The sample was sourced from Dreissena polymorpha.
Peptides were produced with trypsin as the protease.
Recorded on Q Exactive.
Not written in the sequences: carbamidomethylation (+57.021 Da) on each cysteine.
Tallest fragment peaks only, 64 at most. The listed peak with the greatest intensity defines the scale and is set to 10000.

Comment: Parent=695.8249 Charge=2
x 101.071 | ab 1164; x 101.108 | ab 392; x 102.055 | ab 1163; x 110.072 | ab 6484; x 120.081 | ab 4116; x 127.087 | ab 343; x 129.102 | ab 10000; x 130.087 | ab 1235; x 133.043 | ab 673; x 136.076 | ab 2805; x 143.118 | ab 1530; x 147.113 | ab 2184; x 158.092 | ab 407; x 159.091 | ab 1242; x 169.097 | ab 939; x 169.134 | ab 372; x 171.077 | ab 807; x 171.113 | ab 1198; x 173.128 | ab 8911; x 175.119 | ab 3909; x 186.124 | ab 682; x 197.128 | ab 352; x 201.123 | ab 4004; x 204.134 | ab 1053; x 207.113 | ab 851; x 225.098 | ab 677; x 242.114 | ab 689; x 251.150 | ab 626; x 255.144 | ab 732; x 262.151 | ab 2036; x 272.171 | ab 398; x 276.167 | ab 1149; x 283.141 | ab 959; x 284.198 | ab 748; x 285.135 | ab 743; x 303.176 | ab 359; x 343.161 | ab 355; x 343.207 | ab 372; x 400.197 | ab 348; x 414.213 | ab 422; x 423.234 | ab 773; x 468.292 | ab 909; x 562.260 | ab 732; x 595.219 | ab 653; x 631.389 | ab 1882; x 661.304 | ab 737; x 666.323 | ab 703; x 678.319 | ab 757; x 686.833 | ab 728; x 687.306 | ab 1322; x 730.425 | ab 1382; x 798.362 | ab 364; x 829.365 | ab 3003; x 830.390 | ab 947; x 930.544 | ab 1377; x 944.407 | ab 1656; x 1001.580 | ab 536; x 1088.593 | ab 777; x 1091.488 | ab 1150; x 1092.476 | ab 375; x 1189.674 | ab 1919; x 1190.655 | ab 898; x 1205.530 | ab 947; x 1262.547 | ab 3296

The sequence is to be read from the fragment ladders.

Precursor: m/z 695.8249; charge: 2+; neutral mass: 1389.635 Da.

We read the y series from the C-terminus, starting from water plus a proton (19.018):
y1 175.119: +156.101 = R
y2 276.167: +101.048 = T
y3 423.234: +147.067 = F
y5 666.323: +243.089 = a mass that would fit D + Q, or E + N, or G + W
y7 944.407: +278.084 = a mass that would fit D + Y, or M + M(+15.99)
y8 1091.488: +147.081 = F
y9 1205.530: +114.042 = N
y10 1262.547: +57.017 = G
Last y -> MH+ (whole peptide): 128.10 = K

b ions in order from the N-terminus, measured from a proton (1.007):
b2 186.124: +185.117 = a mass that would fit G + K
b? 562.260: +376.136 = a gap that this step does not resolve

The complement of y 944.407 lies 115.02 from b 562.260: D
The complement of y 666.323 lies 163.07 from b 562.260: Y

Together the steps give KGNFDY[243.089 Da]FTR, with each open stretch written as its mass.

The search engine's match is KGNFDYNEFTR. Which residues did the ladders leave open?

NE accounts for the 243.089 gap (calc. 243.086).
Calculated mass 1389.631 Da; observed 1389.635 Da.

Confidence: 0.99
Peak annotations:
a1+	101.108
E immonium	102.055
F immonium	120.081
Y immonium	136.076
y1-NH3+	158.092
b2-NH3+	169.097
y1+	175.119
b2+	186.124
a3+	272.171
y2+	276.167
b3-NH3+	283.141
y3+	423.234
b5+	562.260
y5+	666.323
precursor-NH3++	687.306
y7+	944.407
y8+	1091.488
y9+	1205.530
y10+	1262.547